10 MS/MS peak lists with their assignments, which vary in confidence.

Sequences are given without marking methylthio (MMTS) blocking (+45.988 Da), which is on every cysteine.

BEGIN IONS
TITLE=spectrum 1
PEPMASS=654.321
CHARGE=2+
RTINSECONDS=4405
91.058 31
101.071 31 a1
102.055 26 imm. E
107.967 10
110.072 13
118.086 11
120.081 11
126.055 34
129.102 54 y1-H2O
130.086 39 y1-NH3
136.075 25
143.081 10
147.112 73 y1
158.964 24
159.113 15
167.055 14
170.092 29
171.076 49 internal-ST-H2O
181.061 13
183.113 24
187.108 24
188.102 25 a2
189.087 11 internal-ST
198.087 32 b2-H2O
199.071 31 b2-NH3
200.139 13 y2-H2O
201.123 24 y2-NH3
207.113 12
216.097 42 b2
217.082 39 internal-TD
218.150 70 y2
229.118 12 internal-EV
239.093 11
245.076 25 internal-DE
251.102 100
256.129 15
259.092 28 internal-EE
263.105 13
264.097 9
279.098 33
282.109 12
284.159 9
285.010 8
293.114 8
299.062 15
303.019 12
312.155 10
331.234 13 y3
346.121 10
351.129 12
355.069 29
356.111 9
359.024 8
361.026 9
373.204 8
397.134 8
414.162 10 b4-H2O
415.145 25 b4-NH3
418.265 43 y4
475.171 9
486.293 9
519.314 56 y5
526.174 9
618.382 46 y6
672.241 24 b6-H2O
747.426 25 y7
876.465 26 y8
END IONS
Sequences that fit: {"QSTDEEVTSLAK": "99%"}
Modifications: none
Molecular formula: C53H90N14O24
Cleavages seen: 9 of 11
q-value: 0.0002
Observed mass: 1306.627 Da
Stretches of unproven order: Q1-S2, T3-D4

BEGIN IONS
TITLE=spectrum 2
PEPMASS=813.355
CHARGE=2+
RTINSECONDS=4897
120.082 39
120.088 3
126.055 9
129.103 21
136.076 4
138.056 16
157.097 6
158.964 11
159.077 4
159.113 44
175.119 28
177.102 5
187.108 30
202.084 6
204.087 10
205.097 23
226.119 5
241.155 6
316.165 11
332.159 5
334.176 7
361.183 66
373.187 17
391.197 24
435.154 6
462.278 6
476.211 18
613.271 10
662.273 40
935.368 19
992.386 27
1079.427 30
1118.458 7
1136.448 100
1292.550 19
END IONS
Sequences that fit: none found
Observed mass: 1624.695 Da

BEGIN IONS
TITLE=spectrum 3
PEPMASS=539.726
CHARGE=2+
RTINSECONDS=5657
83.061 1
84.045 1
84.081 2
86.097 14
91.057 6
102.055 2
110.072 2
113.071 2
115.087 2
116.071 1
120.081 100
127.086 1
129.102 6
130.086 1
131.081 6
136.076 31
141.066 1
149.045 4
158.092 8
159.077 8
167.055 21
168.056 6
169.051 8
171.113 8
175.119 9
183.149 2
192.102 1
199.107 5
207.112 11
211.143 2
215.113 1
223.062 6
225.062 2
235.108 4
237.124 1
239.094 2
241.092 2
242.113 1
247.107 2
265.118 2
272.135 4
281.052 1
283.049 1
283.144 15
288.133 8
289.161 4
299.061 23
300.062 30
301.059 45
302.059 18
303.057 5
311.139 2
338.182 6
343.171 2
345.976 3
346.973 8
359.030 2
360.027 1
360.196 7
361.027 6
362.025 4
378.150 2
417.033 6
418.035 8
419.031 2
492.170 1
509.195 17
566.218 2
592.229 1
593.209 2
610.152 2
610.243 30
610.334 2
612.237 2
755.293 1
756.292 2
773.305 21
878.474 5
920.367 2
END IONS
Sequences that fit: not identified
Observed mass: 1077.437 Da

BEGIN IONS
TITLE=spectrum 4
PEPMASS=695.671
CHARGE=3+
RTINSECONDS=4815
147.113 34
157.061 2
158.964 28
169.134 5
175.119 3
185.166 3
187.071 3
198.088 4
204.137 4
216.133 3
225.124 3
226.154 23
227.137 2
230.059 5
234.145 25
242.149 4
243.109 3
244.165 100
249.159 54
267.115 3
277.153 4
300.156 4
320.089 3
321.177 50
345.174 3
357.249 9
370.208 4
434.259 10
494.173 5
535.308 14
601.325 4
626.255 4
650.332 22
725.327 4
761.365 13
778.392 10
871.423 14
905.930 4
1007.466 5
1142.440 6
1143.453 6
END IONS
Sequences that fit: unidentified
Observed mass: 2083.991 Da

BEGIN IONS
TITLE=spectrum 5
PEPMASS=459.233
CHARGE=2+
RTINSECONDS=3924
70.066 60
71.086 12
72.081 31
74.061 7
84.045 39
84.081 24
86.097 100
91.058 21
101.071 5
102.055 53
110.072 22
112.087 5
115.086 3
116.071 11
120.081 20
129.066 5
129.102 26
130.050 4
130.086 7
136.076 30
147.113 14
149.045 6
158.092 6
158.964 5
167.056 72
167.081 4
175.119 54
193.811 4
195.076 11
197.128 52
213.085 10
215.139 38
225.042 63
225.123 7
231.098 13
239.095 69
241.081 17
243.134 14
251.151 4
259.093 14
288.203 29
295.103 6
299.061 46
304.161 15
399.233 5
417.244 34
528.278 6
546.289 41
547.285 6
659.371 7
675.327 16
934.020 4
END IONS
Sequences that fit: unidentified
Observed mass: 916.451 Da

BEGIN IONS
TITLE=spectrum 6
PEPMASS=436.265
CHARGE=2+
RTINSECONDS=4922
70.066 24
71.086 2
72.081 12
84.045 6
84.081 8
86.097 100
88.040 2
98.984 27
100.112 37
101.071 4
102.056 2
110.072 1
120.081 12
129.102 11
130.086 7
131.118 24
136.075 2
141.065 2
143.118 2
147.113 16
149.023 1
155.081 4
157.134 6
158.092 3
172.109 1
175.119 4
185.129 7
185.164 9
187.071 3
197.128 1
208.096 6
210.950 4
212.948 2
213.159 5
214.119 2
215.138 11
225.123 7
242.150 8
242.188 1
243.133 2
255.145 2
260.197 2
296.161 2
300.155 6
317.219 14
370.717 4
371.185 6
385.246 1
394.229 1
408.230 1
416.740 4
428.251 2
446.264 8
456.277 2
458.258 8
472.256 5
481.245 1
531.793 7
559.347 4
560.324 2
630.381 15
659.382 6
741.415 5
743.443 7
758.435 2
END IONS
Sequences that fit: unassigned
Observed mass: 870.515 Da

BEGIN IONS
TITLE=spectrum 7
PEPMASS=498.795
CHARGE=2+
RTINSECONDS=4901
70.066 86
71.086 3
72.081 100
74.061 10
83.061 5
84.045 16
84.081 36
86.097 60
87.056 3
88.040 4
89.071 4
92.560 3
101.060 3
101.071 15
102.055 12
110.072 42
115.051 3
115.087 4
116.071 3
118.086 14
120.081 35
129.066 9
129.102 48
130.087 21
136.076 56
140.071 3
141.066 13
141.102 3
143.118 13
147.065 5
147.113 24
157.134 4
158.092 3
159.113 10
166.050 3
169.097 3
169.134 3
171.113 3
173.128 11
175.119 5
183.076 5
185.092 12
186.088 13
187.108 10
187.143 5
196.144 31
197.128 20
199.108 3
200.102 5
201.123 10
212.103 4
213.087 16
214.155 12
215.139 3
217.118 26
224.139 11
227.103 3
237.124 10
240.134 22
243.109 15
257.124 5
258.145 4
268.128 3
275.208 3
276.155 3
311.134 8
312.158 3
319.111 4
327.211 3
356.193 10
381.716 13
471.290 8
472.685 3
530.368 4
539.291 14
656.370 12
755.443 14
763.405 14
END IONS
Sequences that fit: none found
Observed mass: 995.575 Da

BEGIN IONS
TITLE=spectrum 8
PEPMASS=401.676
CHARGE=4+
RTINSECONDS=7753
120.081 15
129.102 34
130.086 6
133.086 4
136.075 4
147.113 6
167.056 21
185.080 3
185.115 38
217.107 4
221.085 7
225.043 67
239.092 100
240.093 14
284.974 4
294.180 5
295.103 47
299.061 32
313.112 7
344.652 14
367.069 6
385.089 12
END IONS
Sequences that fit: no confident match
Observed mass: 1602.675 Da

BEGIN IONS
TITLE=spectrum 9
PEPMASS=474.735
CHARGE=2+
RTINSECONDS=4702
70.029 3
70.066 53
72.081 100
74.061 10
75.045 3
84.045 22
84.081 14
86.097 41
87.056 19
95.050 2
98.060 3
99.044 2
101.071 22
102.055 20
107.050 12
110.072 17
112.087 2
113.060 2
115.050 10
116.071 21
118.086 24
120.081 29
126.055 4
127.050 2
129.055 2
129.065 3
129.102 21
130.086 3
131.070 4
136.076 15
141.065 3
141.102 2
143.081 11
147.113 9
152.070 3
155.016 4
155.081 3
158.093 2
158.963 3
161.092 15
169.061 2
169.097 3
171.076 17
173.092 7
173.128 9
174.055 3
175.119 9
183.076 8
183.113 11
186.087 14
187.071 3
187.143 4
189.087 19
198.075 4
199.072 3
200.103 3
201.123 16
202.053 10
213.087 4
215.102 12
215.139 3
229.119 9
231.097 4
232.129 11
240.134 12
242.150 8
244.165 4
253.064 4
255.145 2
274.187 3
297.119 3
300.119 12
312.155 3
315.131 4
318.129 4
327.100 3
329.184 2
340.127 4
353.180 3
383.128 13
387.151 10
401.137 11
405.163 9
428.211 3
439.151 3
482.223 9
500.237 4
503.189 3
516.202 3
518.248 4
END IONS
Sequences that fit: no peptide assigned
Observed mass: 947.455 Da

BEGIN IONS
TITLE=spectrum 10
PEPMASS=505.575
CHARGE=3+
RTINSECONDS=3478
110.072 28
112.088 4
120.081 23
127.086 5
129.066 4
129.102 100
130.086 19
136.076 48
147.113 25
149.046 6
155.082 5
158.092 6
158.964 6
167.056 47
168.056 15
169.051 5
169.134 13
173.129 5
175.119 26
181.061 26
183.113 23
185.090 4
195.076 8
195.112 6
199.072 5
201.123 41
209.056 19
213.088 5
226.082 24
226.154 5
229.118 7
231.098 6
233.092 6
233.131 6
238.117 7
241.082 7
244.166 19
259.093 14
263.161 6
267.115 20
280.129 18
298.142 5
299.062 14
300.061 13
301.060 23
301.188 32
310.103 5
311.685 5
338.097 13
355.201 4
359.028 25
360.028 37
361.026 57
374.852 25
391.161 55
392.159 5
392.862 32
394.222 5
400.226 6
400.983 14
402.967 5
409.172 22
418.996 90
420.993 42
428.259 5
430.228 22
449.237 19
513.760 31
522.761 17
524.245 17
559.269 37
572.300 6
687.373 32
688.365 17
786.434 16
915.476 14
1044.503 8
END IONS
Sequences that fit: unassigned
Observed mass: 1513.703 Da

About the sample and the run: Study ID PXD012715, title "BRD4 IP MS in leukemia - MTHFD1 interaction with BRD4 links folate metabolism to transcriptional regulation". Organism of origin: Homo sapiens. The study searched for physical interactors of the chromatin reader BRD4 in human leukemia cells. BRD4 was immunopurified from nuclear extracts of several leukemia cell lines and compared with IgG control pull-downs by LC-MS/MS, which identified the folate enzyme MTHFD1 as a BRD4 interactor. Recorded for this sample: material: nuclear extract of leukemia cells; treatment: anti-BRD4 pull-down; extract: BRD4 immunopurification, on-bead digest. Protease used: trypsin. MS2 spectra: HCD, acquired on Q Exactive.